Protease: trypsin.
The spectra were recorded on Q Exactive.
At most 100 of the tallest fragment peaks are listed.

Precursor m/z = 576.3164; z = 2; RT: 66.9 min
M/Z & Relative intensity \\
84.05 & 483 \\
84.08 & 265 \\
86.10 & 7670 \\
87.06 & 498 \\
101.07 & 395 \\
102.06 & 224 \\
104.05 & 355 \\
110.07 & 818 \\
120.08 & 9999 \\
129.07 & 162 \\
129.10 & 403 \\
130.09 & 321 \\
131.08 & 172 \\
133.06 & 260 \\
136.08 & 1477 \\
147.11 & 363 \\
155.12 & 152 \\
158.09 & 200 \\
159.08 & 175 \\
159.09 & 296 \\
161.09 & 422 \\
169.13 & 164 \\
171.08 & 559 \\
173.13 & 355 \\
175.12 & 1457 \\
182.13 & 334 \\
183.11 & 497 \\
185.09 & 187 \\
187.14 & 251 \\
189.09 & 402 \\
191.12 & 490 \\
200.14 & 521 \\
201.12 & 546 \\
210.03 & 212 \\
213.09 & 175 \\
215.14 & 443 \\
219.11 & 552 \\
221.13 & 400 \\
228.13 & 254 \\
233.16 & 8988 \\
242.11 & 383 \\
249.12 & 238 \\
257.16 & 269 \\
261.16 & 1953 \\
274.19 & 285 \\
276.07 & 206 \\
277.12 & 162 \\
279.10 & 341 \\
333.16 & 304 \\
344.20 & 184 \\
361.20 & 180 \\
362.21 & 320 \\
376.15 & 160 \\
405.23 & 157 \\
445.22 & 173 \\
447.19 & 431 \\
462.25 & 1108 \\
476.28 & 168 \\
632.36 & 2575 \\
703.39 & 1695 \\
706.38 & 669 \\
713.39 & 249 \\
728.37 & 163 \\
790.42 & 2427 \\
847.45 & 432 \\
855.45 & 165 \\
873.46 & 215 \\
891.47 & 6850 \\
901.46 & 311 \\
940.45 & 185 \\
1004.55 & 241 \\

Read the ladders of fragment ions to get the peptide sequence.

The 2+ precursor at m/z 576.3164 corresponds to a neutral mass of 1150.618 Da.

Start at 19.018 (water plus a proton) and follow the y series from the C-terminus:
y1 175.12: +156.10 = R
y2 274.19: +99.07 = V
y3 405.23: +131.04 = M
y4 462.25: +57.02 = G
y6 632.36: +170.11 = possibly A + V, or G + L/I
y7 703.39: +71.03 = A
y8 790.42: +87.03 = S
y9 891.47: +101.05 = T
y10 1004.55: +113.08 = L/I
The last y ion falls 147.08 short of MH+, which corresponds to F

Series: b; read from: N-terminus; start: a proton (1.007):
b2 261.16: +260.15 = possibly F + L/I
b3 362.21: +101.05 = T

Sequence with mass gaps: FLTSA<gap 170.11>GMVR. Each L may be isoleucine.

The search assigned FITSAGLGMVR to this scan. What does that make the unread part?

Gap 170.11 -> GL (170.106)
Whole peptide: calculated 1150.617 Da, measured 1150.618.

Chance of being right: 99%
What each peak is: y1 +R = 175.12, y2 +V = 274.19, y3 +M = 405.23, y4 +G = 462.25, y6 +GL = 632.36, y7 +A = 703.39, y8 +S = 790.42, y9 +T = 891.47, y10 +I = 1004.55, b2 +FI = 261.16, b3 +T = 362.21, y1-NH3 = 158.09, y2-NH3 = 257.16, y4-NH3 = 445.22, y9-H2O = 873.46, b3-H2O = 344.20, a2 = 233.16, int AG-CO = 101.07, int AG = 129.07, int SA-CO = 131.08, int SA = 159.08, int TS-CO = 161.09, int TS-H2O = 171.08, int IT-CO = 187.14, int TS = 189.09, int IT = 215.14, int GLG = 228.13, imm L/I = 86.10, imm M = 104.05, imm F = 120.08